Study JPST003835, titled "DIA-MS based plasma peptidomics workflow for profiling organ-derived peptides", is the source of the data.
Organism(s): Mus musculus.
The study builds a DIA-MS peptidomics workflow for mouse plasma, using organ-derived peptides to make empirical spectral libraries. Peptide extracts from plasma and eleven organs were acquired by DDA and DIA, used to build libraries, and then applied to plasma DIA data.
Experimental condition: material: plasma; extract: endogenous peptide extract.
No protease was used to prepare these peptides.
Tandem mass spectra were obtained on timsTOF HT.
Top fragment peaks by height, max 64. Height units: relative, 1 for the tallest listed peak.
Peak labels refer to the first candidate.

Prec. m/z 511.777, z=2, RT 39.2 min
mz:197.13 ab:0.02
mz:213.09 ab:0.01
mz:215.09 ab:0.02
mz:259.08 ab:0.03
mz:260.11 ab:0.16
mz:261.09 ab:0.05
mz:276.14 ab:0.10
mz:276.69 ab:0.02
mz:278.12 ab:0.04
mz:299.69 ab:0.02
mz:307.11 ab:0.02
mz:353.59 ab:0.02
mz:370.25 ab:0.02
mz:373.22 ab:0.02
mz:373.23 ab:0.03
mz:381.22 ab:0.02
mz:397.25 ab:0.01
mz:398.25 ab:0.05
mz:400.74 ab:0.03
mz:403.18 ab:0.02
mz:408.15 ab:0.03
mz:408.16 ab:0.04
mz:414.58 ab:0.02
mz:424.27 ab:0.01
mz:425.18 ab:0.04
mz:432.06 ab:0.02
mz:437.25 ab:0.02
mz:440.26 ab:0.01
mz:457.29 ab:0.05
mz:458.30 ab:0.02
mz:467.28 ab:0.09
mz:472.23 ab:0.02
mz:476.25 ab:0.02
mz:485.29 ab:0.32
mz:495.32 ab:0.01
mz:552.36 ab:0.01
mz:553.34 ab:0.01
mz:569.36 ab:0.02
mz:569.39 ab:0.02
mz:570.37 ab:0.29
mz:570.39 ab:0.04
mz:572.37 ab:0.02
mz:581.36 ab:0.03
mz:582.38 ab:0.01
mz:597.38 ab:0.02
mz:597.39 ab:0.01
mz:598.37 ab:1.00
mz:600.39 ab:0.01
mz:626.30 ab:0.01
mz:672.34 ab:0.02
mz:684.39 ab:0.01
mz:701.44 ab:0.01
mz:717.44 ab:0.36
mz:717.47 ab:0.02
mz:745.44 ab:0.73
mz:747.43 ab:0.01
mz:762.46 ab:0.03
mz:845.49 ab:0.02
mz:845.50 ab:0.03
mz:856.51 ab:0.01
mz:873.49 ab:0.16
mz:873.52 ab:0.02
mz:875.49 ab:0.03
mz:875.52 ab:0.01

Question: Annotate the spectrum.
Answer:
278.12 y2 +QM
425.18 y3 +F
398.25 b4
485.29 b5 +S
598.37 b6 +L
299.69 b6(2+)
745.44 b7 +F
373.22 b7(2+)
873.49 b8 +Q
437.25 b8(2+)
260.11 y2-H2O
261.09 y2-NH3
408.16 y3-NH3
381.22 b4-NH3
467.28 b5-H2O
457.29 a5
570.37 a6
717.44 a7
845.50 a8
276.14 internal FQ
476.25 internal SLFQ

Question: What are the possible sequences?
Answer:
1. RGLASLFQM - almost certain

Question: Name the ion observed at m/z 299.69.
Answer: The signal at m/z 299.69 is annotated b6(2+): the first 6 residues (RGLASL), charge 2+.

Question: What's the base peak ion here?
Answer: At m/z 598.37 the ion is b6, which denotes the first 6 residues (RGLASL), charge 1+.

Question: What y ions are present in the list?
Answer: y2 and y3.